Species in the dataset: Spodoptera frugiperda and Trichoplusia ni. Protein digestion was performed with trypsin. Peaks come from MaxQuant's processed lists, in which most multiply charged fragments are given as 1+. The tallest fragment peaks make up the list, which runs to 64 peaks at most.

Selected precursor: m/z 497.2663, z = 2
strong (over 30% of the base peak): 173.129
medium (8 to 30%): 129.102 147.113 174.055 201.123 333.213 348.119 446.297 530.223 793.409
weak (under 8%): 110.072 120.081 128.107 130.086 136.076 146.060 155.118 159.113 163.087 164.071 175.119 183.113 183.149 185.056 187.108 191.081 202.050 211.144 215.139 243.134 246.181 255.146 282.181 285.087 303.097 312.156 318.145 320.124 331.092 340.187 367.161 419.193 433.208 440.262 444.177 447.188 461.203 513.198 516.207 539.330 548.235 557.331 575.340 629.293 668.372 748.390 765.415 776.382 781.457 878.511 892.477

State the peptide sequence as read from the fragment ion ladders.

Precursor m/z = 497.2663, charge = 2+, neutral mass = 992.518 Da.

y ions: C-terminus first, starting mass water plus a proton (19.018):
y1 147.113: +128.095 = K
y2 246.181: +99.068 = V
y3 333.213: +87.032 = S
y4 446.297: +113.084 = L/I
y5 575.340: +129.043 = E
y(n) 793.409: +218.069 = tentatively A + M(+15.99), or M + S, order unknown
y(n) 892.477: +99.068 = V
The gap from the last y ion to the whole peptide (MH+) is 101.05, which corresponds to T

From the N-terminus, the b series, with one proton (1.007) as its origin:
b2 201.123: +200.116 = tentatively L/I + S, or T + V, order unknown
b(n) 419.193: +218.070 = tentatively A + M(+15.99), or M + S, order unknown
b(n) 548.235: +129.042 = E

Sequence with mass gaps: TV[218.070]ELSVK. L stands for leucine or isoleucine, which have the same mass.

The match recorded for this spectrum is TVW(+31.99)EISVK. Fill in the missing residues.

The gap of 218.070 is W(+31.99), calculated 218.069.
The peptide's calculated mass is 992.518 Da.

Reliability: strong
Fragment ions: 173.129 is a2, 793.409 is y6, 348.119 is int W(+31.99)E, 333.213 is y3, 147.113 is y1, 201.123 is b2, 446.297 is y4, 129.102 is y1-H2O, 530.223 is b4-H2O, 575.340 is y5, 776.382 is y6-NH3, 130.086 is y1-NH3, 246.181 is y2, 183.113 is b2-H2O, 461.203 is int W(+31.99)EI, 548.235 is b4, 320.124 is int W(+31.99)E-CO, 892.477 is y7, 447.188 is int VW(+31.99)E, 159.113 is int SV-CO, 557.331 is y5-H2O, 318.145 is int VW(+31.99), 419.193 is b3, 215.139 is y4-NH3^2, 243.134 is int EI, 187.108 is int SV